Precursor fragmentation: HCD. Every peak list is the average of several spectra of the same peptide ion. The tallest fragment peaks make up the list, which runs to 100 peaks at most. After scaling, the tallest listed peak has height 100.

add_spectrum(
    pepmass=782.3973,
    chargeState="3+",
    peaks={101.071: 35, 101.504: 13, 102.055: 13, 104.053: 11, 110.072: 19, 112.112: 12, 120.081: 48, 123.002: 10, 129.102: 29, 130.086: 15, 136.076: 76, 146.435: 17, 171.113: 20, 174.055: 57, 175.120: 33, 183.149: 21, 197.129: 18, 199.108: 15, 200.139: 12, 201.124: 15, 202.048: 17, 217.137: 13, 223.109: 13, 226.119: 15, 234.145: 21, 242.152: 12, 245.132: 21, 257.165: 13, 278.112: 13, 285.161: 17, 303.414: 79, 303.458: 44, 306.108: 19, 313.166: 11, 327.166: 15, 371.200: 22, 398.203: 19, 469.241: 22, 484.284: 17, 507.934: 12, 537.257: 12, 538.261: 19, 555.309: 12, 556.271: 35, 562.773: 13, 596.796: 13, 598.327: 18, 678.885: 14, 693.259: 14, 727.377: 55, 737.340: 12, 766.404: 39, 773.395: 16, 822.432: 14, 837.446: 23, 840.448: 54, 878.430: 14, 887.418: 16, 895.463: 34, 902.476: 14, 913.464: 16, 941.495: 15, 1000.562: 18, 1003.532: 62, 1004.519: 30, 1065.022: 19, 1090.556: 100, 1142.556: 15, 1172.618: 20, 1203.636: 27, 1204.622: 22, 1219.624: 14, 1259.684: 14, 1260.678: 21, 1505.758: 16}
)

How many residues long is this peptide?
21 amino acid residues.

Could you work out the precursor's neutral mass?
2344.170 Da, which is the difference m/z − 1.00728 multiplied by 3.

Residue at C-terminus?
Lysine (K)

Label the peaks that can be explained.
234.145 (y2) | 371.200 (y3) | 484.284 (y4) | 598.327 (y5) | 727.377 (y6) | 840.448 (y7) | 1003.532 (y8) | 1090.556 (y9) | 1203.636 (y10) | 895.463 (y15 2+) | 199.108 (b2) | 327.166 (b3) | 398.203 (b4) | 469.241 (b5) | 556.271 (b6) | 766.404 (b8) | 837.446 (b9) | 1142.556 (b11) | 1505.758 (b14) | 129.102 (y1-H2O) | 130.086 (y1-NH3) | 822.432 (y7-H2O) | 537.257 (y9-NH3 2+) | 1065.022 (y19-H2O 2+) | 538.261 (b6-H2O) | 171.113 (a2) | 201.124 (LS internal) | 226.119 (PQ internal) | 278.112 (SW[Dioxidation]-CO internal) | 306.108 (SW[Dioxidation] internal) | 101.071 (Q immonium) | 102.055 (E immonium) | 110.072 (H immonium) | 136.076 (Y immonium) | 1004.519 (y8 iso1) | 1204.622 (y10 iso1)

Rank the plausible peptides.
TPQAASPLASW[Dioxidation]LSYLENLHSK [0.99]

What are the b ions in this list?
b2, b3, b4, b5, b6, b8, b9, b11 and b14.

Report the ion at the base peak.
m/z 1090.556 is assigned as y9, that is, the last 9 residues (SYLENLHSK), charge 1+.